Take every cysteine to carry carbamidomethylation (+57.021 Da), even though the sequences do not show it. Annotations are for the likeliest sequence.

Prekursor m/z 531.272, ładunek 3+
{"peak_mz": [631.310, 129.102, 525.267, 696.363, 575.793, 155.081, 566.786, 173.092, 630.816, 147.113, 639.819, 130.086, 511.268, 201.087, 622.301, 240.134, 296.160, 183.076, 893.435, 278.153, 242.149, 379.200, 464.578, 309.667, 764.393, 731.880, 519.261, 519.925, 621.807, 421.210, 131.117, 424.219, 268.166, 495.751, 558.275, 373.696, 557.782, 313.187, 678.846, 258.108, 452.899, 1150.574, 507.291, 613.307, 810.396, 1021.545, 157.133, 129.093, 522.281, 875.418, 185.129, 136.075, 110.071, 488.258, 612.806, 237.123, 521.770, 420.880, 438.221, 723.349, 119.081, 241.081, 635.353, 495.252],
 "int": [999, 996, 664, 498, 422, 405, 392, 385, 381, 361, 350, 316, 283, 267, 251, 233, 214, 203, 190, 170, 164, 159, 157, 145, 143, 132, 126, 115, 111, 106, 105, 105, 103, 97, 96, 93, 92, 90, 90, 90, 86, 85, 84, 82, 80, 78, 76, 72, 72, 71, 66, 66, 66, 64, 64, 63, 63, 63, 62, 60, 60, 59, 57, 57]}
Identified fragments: {"147.113": "y1", "278.153": "y2", "379.200": "y3", "507.291": "y4", "635.353": "y5", "764.393": "y6", "893.435": "y7", "1021.545": "y8", "511.268": "y8++", "1150.574": "y9", "575.793": "y9++", "639.819": "y10++", "696.363": "y11++", "464.578": "y11+++", "731.880": "y12++", "488.258": "y12+++", "201.087": "b2", "723.349": "b12++", "129.102": "y1-H2O", "130.086": "y1-NH3", "309.667": "y5-NH3++", "373.696": "y6-H2O++", "875.418": "y7-H2O", "438.221": "y7-H2O++", "566.786": "y9-H2O++", "630.816": "y10-H2O++", "631.310": "y10-NH3++", "183.076": "b2-H2O", "296.160": "b3-H2O", "424.219": "b4-H2O", "810.396": "b7-H2O", "173.092": "a2", "525.267": "prec-H2O+++", "157.133": "int AL-CO", "185.129": "int AL", "242.149": "int LQ", "258.108": "int QE", "313.187": "int ALQ"}
Candidates: {"EALQEKEEQKTMK": 0.99}
PTMs: none
Chemical formula: C66H114N18O25S
Calculated monoisotopic mass: 1590.7923 Da
Intensity explained: 77%
Backbone bonds with an ion: 12 of 12
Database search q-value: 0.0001
Precursor neutral mass: 1590.794 Da

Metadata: Species in the dataset: Homo sapiens and Mus musculus. Proteins were cut into peptides with trypsin. The experiment used Q Exactive as its mass spectrometer.